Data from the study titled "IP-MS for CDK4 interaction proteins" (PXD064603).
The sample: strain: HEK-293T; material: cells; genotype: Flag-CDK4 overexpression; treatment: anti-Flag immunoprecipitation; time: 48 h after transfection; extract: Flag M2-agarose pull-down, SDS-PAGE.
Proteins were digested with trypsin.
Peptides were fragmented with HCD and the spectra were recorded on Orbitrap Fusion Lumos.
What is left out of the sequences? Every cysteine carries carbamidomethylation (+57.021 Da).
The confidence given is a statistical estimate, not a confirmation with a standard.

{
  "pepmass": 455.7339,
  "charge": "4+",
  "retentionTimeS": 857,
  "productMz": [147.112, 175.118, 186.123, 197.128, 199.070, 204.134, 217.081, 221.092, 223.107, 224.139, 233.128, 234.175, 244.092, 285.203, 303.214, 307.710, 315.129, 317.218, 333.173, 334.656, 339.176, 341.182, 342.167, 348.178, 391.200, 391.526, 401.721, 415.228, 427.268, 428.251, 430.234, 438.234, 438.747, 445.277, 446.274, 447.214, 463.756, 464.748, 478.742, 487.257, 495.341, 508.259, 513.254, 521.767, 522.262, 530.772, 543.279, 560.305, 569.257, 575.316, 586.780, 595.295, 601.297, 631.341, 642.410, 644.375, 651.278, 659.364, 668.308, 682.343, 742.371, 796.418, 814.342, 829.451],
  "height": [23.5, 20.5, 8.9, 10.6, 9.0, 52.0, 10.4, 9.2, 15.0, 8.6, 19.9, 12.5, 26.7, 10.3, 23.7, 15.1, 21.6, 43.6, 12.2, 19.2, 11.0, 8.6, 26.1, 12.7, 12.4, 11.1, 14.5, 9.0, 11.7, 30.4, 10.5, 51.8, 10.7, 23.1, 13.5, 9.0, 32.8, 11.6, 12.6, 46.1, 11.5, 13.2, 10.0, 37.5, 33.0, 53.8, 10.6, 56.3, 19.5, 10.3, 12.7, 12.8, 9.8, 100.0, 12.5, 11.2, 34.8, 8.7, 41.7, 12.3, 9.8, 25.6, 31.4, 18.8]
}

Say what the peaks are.
  147.112 y1
  204.134 y2
  317.218 y3
  445.277 y4
  560.305 y5
  631.341 y6
  285.203 b2
  495.341 b4
  642.410 b5
  401.721 b6++
  430.234 b7++
  487.257 b8++
  530.772 b9++
  595.295 b10++
  186.123 y2-H2O
  427.268 y4-H2O
  428.251 y4-NH3
  543.279 y5-NH3
  742.371 y7-H2O
  478.742 b8-NH3++
  521.767 b9-H2O++
  522.262 b9-NH3++
  586.780 b10-NH3++
  199.070 int SE-H2O
  217.081 int SE
  244.092 int DQ
  315.129 int ADQ

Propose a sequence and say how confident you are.
RKPLFCGNSEADQLGK
Confidence: 0.99

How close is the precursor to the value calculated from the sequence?
Since the calculated m/z is 455.7334, the error works out to +1.0 ppm.

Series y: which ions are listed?
y1, y2, y3, y4, y5 and y6.

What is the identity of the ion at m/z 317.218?
The peak at m/z 317.218 is y3: the last 3 residues (LGK), charge 1+.

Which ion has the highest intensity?
The peak at m/z 631.341 is y6: the last 6 residues (ADQLGK), charge 1+.